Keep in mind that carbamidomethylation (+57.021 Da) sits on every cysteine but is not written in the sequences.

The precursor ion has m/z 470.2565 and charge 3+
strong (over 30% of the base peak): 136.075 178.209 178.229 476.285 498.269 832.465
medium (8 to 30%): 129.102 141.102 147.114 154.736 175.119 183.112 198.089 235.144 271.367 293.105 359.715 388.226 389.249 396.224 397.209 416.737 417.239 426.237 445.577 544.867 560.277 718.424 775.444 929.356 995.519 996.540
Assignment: QSVVYGGK(gg)STIR (very high, 99%)
Mods: a diglycine remnant of ubiquitin on K8
Molecular formula: C60H101N19O20
Calculated mass: 1407.7470 Da
Precursor mass error: +0.5 ppm
Share of listed intensity explained: 56%
Bond coverage: 7 of 11
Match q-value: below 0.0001
Source protein: U4/U6 small nuclear ribonucleoprotein Prp31 (PRPF31, Q8WWY3)
Location: 431-442
Protein's organism: Homo sapiens
Precursor neutral mass: 1407.748 Da
Peak annotations: immonium Y (136.075); y1 (175.119); b2-H2O (198.089); y5++ (359.715); y6++ (388.226); y3 (389.249); b4-H2O (396.224); b4-NH3 (397.209); y7++ (416.737); y4 (476.285); y8++ (498.269); b5-NH3 (560.277); y5 (718.424); y6 (775.444); y7 (832.465); y8 (995.519)

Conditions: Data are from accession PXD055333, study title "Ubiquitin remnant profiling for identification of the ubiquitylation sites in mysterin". Source species: Homo sapiens. Sample conditions: strain: HEK293T; material: cells; genotype: mysterin RING finger mutant (H4014N) overexpression; extract: K-ε-GG ubiquitin remnant peptide enrichment. enzyme=trypsin. Acquired on Orbitrap Fusion Lumos with HCD.